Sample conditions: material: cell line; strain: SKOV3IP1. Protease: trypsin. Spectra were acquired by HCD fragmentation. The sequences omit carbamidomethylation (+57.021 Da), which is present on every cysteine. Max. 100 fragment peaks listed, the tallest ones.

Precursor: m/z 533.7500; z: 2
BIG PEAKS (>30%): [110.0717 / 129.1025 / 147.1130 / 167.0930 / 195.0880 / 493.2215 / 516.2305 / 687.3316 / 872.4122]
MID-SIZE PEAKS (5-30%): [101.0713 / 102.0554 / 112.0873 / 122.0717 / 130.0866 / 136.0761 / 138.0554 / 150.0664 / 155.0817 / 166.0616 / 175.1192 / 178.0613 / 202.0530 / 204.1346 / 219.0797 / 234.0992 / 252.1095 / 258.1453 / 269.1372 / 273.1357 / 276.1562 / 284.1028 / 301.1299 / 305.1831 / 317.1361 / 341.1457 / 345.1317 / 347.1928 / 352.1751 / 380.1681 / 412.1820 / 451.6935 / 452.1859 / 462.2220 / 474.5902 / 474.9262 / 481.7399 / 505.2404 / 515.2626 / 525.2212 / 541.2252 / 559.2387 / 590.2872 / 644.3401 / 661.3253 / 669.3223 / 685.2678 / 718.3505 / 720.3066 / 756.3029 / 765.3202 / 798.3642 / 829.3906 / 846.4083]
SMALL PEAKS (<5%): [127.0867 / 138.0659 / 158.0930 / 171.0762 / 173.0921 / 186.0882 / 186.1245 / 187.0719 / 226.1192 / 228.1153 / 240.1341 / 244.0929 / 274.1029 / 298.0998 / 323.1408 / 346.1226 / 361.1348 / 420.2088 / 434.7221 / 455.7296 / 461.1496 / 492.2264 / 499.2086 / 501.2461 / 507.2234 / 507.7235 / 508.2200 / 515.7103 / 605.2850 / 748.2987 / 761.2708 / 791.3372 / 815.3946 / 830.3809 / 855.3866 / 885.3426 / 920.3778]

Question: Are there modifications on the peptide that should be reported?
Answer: Modifications to report: none.

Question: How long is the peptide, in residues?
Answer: 11 residues in total.

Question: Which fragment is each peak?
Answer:
- 147.1130: y1
- 276.1562: y2
- 347.1928: y3
- 462.2220: y4
- 687.3316: y7
- 815.3946: y8
- 872.4122: y9
- 505.2404: y10^2
- 195.0880: b2
- 252.1095: b3
- 380.1681: b4
- 605.2850: b7
- 720.3066: b8
- 791.3372: b9
- 129.1025: y1-H2O
- 130.0866: y1-NH3
- 258.1453: y2-H2O
- 669.3223: y7-H2O
- 798.3642: y8-NH3
- 855.3866: y9-NH3
- 234.0992: b3-H2O
- 516.2305: b6-H2O
- 451.6935: b10-H2O^2
- 452.1859: b10-NH3^2
- 167.0930: a2
- 352.1751: a4
- 127.0867: int. PG-CO
- 155.0817: int. PG
- 158.0930: int. GQ-CO
- 186.0882: int. GQ
- 187.0719: int. AD
- 226.1192: int. QP
- 244.0929: int. GAD
- 341.1457: int. PGAD
- 412.1820: int. PGADA
- 541.2252: int. PGADAE
- 101.0713: Imm-Q
- 102.0554: Imm-E
- 110.0717: Imm-H

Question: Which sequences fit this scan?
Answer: GHGQPGADAEK [high, 99%]

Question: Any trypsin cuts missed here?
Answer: It has none.

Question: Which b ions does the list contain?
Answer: b2, b3, b4, b7, b8 and b9.

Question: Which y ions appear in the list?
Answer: y1, y2, y3, y4, y7, y8, y9 and y10.